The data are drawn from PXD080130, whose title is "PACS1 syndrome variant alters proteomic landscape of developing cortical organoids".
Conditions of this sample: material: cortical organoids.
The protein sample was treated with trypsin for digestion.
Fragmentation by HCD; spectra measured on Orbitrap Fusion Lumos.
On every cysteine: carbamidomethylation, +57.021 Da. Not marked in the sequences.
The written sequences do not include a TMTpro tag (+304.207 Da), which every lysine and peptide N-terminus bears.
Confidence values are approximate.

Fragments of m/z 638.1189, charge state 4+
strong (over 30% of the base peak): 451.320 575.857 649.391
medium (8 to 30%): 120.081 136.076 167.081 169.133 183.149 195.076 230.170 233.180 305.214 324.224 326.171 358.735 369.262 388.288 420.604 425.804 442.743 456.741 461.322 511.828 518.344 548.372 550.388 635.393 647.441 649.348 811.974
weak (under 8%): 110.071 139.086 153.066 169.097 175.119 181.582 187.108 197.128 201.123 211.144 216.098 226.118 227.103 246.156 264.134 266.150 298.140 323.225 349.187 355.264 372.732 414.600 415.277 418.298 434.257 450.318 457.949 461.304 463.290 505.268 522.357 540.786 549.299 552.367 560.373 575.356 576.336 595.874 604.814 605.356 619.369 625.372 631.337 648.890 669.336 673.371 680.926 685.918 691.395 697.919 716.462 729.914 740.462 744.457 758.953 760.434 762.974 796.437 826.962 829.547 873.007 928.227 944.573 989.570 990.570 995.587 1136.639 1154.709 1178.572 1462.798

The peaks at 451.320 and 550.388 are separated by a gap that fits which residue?
The gap amounts to 99.068; the matching residue is valine (V) at residue mass 99.068.

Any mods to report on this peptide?
Affirmative: phosphorylation on S11.

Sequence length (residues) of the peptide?
14 amino acid residues.

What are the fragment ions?
y1 at 451.32 | y2 at 550.39 | y3 at 647.44 | y3(2+) at 324.22 | b1(2+) at 369.26 | b2(2+) at 425.80 | b3(2+) at 461.32 | b4(2+) at 518.34 | b5(2+) at 575.86 | b6(2+) at 649.39 | b7(2+) at 697.92 | b9(2+) at 811.97 | y4-98 at 716.46 | y4-18 at 796.44 | y4-98(2+) at 358.74 | y5-98 at 829.55 | y5-98(2+) at 415.28 | y6-98 at 944.57 | y8-98 at 1154.71 | internal-PV-28 at 169.13 | internal-PL-28 at 183.15 | internal-PV at 197.13 | internal-PL at 211.14 | internal-PLD at 326.17 | imm F at 120.08 | intact tag at 305.21

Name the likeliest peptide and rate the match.
KLANDFPLDLS[Phospho]PVK (0.99)